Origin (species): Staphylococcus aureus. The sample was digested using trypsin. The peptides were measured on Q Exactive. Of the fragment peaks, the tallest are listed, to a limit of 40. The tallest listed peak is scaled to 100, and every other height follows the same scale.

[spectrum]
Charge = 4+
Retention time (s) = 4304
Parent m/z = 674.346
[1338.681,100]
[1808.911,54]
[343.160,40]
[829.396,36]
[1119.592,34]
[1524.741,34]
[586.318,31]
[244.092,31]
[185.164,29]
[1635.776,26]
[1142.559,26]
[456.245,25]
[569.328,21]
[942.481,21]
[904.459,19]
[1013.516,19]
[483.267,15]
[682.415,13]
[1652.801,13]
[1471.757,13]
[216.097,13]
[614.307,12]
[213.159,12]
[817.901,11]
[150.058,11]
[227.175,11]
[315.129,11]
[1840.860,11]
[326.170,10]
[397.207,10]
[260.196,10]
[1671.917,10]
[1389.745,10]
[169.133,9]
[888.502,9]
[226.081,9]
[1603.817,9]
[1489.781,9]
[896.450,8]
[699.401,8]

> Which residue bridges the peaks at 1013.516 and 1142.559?
Between the peaks lies a gap of 129.043, matching glutamate (E), for which the residue mass is 129.043.

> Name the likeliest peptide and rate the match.
#1 NEVIIIATGMQGEPVEALSQMAQHK | very strong

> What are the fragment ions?
216.10: a2 | 226.08: b2-18 | 227.18: int. II | 244.09: b2 | 315.13: int. QGE | 326.17: int. EPV | 343.16: b3 | 397.21: int. PVEA | 456.25: b4 | 483.27: y4 | 569.33: b5 | 614.31: y5 | 682.42: b6 | 817.90: y15-18(2+) | 829.40: y7 | 942.48: y8 | 1013.52: y9 | 1142.56: y10 | 1338.68: y12 | 1524.74: y14 | 1635.78: y15-17 | 1652.80: y15 | 1840.86: y17
Likely also present: VIGFENQLPWHLPNDLK (3+), giving 213.16: b2 | 260.20: y2 | 586.32: y5 | 699.40: y6 | 1119.59: y9 | 1603.82: y13